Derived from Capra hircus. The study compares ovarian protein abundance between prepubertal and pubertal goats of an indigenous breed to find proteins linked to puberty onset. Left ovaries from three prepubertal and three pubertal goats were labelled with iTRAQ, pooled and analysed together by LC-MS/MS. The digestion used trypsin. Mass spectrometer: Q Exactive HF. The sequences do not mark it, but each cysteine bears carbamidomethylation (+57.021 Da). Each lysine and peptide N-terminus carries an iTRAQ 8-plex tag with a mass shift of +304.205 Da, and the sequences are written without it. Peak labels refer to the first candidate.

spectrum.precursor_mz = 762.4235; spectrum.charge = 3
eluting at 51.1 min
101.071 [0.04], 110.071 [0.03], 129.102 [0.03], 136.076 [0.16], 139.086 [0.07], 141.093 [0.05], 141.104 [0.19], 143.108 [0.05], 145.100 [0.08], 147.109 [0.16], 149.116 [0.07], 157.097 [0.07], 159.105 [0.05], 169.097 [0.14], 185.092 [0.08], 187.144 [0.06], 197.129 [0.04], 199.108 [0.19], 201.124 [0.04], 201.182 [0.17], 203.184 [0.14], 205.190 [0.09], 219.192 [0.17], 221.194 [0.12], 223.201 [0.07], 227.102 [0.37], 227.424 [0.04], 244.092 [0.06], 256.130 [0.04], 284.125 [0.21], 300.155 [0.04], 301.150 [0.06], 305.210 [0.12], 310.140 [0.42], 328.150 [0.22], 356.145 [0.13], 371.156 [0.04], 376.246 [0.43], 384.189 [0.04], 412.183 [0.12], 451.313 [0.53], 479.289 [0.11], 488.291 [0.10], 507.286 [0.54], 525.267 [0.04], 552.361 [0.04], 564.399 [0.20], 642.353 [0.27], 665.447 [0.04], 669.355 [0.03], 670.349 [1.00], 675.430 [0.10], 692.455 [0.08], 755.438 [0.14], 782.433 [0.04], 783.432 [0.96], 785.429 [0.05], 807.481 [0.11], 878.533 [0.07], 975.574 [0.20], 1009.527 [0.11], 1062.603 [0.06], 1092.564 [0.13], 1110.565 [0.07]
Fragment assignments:
- 101.071: imm(Q)
- 136.076: imm(Y)
- 157.097: internal SP-CO
- 169.097: internal PA
- 185.092: internal SP
- 199.108: internal PE-CO
- 201.124: internal LS
- 227.102: internal PE
- 244.092: internal DQ
- 256.130: internal SPA
- 284.125: internal PAD
- 305.210: whole tag
- 310.140: internal PET-H2O
- 328.150: internal PET
- 371.156: internal SPAD
- 376.246: b1
- 412.183: internal PADQ
- 451.313: y1
- 479.289: a2
- 488.291: y6++
- 507.286: b2
- 525.267: internal PADQL
- 564.399: y2
- 642.353: a3
- 670.349: b3
- 675.430: y3-NH3
- 692.455: y3
- 755.438: a4
- 783.432: b4
- 807.481: y4
- 975.574: y6
- 1009.527: b6
- 1062.603: y7
- 1092.564: b7-H2O
- 1110.565: b7
Leading candidate: AMYLPETLSPADQLK
Assignment confidence: confident
Mods: only the fixed ones; Mass error: -4.9 ppm; Bond coverage: 12 of 14; Neutral mass: 2284.249 Da